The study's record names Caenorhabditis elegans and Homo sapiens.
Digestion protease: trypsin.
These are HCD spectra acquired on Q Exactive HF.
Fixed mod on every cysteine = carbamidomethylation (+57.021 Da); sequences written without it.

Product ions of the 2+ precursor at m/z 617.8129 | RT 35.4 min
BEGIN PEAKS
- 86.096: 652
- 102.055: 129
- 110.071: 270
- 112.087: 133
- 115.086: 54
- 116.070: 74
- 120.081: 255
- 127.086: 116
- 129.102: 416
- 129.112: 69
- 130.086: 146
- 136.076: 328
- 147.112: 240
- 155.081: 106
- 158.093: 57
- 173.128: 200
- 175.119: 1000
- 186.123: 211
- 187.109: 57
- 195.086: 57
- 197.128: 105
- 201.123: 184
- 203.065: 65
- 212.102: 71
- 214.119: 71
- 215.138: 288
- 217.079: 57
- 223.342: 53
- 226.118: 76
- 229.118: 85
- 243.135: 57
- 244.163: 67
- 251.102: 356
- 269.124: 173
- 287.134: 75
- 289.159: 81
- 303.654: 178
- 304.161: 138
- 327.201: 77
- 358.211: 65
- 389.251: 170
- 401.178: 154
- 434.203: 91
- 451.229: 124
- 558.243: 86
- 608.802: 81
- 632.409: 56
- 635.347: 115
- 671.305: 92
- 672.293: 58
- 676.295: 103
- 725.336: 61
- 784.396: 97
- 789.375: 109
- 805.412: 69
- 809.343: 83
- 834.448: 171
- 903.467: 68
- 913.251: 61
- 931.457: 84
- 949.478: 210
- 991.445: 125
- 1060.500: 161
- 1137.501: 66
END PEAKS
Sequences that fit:
* ERDAQAIFER (confidence 0.99)
Mods: none; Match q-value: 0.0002; Source protein: E3 ubiquitin-protein ligase RNF113A (RNF113A, O15541); Organism: Homo sapiens; Neutral mass: 1233.611 Da; Residues the ladder does not order: E1-R2, A4-Q5
Explained peaks: y1 +R at 175.119, y2 +E at 304.161, y3 +F at 451.229, y5 +AI at 635.347, y7 +AQ at 834.448, y8 +D at 949.478, b3 +ERD at 401.178, b6 +AQA at 671.305, b7 +I at 784.396, b8 +F at 931.457, b9 +E at 1060.500, y1-NH3 at 158.093, y2-NH3 at 287.134, y3-NH3 at 434.203, b2-NH3 at 269.124, a1 at 102.055, a8 at 903.467, precursor-H2O²⁺ at 608.802, imm. L/I at 86.096, imm. R-NH3 at 112.087, imm. F at 120.081, imm. R at 129.112